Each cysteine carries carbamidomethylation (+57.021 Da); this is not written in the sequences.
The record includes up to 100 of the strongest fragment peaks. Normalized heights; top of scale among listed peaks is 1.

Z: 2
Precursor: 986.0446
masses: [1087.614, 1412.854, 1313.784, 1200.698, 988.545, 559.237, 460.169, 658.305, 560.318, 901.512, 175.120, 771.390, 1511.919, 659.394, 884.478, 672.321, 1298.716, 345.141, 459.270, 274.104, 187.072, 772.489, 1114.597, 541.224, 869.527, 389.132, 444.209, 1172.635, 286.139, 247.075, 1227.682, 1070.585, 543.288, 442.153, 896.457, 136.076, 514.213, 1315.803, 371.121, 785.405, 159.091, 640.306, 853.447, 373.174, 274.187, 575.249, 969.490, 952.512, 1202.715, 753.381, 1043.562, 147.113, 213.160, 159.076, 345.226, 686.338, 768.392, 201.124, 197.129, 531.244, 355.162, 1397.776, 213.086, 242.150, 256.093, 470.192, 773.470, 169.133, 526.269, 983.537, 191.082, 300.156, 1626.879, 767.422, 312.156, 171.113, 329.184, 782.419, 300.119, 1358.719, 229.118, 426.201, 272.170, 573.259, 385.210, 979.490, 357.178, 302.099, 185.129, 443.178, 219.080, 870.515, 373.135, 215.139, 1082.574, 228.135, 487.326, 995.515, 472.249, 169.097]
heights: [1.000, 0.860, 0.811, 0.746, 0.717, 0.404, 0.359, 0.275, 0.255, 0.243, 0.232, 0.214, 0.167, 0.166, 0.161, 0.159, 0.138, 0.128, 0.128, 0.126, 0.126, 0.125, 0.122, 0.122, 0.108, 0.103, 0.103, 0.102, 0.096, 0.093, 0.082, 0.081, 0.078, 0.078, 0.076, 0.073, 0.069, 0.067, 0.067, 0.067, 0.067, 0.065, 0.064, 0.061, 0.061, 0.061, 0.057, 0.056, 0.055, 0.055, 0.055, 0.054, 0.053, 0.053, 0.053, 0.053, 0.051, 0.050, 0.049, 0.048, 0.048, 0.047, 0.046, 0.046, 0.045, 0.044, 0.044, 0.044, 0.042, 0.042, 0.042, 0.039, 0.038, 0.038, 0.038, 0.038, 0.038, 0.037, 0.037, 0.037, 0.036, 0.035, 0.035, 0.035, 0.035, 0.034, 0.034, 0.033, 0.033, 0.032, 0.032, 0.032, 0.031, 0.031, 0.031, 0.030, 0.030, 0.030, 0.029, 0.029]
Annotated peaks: 159.076 -> a2; 171.113 -> AV internal; 175.120 -> y1; 187.072 -> b2; 201.124 -> VT internal; 213.160 -> VL internal; 256.093 -> b3-H2O; 274.104 -> b3; 274.187 -> y2; 286.139 -> DAV internal; 345.141 -> ASDA internal; 345.226 -> y3; 371.121 -> b4-H2O; 373.174 -> SDAV internal; 385.210 -> DAVV internal; 389.132 -> b4; 459.270 -> y4; 460.169 -> b5; 531.244 -> a6; 541.224 -> b6-H2O; 543.288 -> y5-NH3; 559.237 -> b6; 560.318 -> y5; 658.305 -> b7; 753.381 -> b8-H2O; 771.390 -> b8; 884.478 -> b9; 901.512 -> y8; 983.537 -> b10; 988.545 -> y9; 1070.585 -> b11; 1087.614 -> y10; 1200.698 -> y11; 1313.784 -> y12; 1412.854 -> y13; 1511.919 -> y14; 1626.879 -> b16
Assignment: DASDAVVLIVSELVTNAVR
Chance of being right: 0.99
Also possible: -
PTMs: none
Chemical formula: C85H147N23O30
Theoretical neutral mass: 1970.0684 Da
Mass error: +3.2 ppm
Cleavages seen: 15 of 18
Observed mass: 1970.075 Da
Stretches of unproven order: D1-A2, E12-V14

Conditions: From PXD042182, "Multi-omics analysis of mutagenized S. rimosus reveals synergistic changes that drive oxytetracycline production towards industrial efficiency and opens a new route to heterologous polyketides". The sample analysed here came from Streptomyces rimosus subsp. rimosus. The sample: material: cells. Digestion enzyme: trypsin. These spectra were measured on Q Exactive HF. Fragments with a clear isotope pattern were recalculated as singly charged ions.